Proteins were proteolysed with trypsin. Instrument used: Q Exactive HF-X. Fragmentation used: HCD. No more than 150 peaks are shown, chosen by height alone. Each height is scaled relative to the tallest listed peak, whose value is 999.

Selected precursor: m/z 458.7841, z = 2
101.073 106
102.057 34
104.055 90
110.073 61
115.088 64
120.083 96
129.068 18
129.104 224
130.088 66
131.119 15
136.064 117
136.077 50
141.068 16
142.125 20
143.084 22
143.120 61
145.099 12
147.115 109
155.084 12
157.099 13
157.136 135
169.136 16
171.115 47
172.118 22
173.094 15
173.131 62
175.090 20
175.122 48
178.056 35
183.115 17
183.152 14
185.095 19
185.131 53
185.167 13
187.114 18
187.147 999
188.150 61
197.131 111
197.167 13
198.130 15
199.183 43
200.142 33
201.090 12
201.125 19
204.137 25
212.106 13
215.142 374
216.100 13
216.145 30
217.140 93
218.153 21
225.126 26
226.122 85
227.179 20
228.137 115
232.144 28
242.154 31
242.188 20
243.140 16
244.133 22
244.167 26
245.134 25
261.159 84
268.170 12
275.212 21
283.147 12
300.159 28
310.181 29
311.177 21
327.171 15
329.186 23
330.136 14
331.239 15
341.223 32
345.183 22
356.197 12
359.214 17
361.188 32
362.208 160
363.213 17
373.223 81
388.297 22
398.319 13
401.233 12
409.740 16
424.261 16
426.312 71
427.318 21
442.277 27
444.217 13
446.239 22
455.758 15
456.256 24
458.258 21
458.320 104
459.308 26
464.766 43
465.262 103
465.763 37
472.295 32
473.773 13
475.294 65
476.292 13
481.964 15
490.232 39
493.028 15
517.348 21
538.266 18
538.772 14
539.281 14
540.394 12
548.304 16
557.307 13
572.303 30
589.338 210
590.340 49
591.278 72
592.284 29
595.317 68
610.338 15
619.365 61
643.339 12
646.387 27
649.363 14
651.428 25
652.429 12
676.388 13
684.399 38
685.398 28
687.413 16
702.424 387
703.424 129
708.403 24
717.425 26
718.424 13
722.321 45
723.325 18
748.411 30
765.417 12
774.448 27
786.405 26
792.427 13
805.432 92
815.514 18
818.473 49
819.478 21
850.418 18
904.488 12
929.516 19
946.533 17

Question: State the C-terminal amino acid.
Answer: K, that is, lysine.

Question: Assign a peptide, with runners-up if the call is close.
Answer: TLINITNK
Certainty: secure, 99%
Not ruled out: none found

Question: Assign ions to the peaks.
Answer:
  147.115 y1
  261.159 y2
  362.208 y3
  475.294 y4
  589.338 y5
  702.424 y6
  815.514 y7
  215.142 b2
  442.277 b4
  129.104 y1-H2O
  130.088 y1-NH3
  244.133 y2-NH3
  345.183 y3-NH3
  197.131 b2-H2O
  424.261 b4-H2O
  187.147 a2
  199.183 int(LI-CO)
  200.142 int(IN-CO)
  216.100 int(TN)
  227.179 int(LI)
  228.137 int(IN)
  311.177 int(NIT-H2O)
  329.186 int(NIT)
  341.223 int(LIN)
  188.150 a2 13C
  216.145 b2 13C
  363.213 y3 13C
  590.340 y5 13C
  703.424 y6 13C
Probably co-isolated: LGEFVPTR [z=2] - b2 171.115, y1 175.122, b3 300.159, y3 373.223, y4 472.295, y5 619.365, y6 748.411, y7 805.432